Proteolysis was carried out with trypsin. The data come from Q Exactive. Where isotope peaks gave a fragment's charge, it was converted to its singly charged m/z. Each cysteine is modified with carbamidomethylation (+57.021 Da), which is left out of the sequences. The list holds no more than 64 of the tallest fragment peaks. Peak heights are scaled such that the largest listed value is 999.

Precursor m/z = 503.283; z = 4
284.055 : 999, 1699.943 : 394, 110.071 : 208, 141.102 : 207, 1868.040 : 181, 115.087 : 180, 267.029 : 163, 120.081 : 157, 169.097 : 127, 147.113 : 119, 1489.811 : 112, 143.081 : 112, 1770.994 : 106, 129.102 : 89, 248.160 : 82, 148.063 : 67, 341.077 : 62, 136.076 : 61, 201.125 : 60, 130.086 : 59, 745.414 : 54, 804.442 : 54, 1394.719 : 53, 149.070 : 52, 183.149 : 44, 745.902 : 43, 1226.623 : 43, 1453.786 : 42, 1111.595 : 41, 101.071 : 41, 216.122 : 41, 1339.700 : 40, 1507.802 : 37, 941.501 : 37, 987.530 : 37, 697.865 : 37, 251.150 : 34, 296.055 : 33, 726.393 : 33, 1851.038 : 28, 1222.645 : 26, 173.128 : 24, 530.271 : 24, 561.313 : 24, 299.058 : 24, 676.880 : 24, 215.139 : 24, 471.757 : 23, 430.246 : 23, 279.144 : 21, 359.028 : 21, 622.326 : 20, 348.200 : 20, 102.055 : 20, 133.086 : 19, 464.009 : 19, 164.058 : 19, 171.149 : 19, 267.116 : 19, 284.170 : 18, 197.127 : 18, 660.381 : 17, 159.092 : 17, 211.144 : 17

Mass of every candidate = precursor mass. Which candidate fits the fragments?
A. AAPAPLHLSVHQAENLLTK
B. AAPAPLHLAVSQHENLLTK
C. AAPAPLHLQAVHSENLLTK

C fits best.

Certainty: 99%
Peak labels: immonium Q = 101.07 | immonium E = 102.06 | immonium H = 110.07 | a2 = 115.09 | y1-H2O = 129.10 | y1-NH3 = 130.09 | b2 = 143.08 | y1 = 147.11 | y2 = 248.16 | internal PLH = 348.20 | internal PLHLQA = 660.38 | y12++ = 676.88 | y13++ = 745.41 | y7 = 804.44 | y8 = 941.50 | y10 = 1111.60 | y11-NH3 = 1222.65 | y13 = 1489.81 | y15 = 1699.94 | y16 = 1770.99 | y17 = 1868.04